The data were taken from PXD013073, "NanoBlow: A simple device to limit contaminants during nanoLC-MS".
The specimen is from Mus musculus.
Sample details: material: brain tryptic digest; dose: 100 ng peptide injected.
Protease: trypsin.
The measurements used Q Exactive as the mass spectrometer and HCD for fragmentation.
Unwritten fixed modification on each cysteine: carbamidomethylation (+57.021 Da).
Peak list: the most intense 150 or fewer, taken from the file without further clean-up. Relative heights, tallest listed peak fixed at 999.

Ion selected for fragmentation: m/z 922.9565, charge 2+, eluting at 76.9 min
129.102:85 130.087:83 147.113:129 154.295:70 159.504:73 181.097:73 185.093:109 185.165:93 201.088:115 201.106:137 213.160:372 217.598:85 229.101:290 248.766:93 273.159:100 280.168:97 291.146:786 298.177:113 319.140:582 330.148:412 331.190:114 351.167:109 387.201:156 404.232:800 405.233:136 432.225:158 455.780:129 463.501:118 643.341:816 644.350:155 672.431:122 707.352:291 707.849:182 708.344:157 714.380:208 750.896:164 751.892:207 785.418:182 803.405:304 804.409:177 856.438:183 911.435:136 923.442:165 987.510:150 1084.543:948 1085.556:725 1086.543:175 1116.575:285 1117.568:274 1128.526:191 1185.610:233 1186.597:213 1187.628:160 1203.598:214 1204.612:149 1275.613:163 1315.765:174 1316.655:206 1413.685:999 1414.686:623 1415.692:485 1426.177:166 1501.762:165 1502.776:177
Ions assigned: 1413.685: y14, 1084.543: y11, 643.341: y6, 404.232: a5, 291.146: a4, 1414.686: y14 13C, 319.140: b4, 1415.692: y14 13C2, 330.148: internal-PMT, 707.352: y14++, 229.101: internal-PM, 1185.610: y12, 714.380: y7, 1316.655: y13, 856.438: y9, 707.849: y14++ 13C, 785.418: y8, 432.225: b5, 708.344: y14++ 13C2, 644.350: y6 13C, 987.510: y10, 201.106: internal-PM-CO, 405.233: a5 13C, 147.113: y1, 129.102: y1-H2O, 130.087: y1-NH3
Suggested sequence: GGGFLPMTPMAAAPEGNVK - 99%
Modified residues: none; Chemical formula: C81H129N21O24S2; Matched intensity: 59%; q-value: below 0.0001; Protein's organism: Mus musculus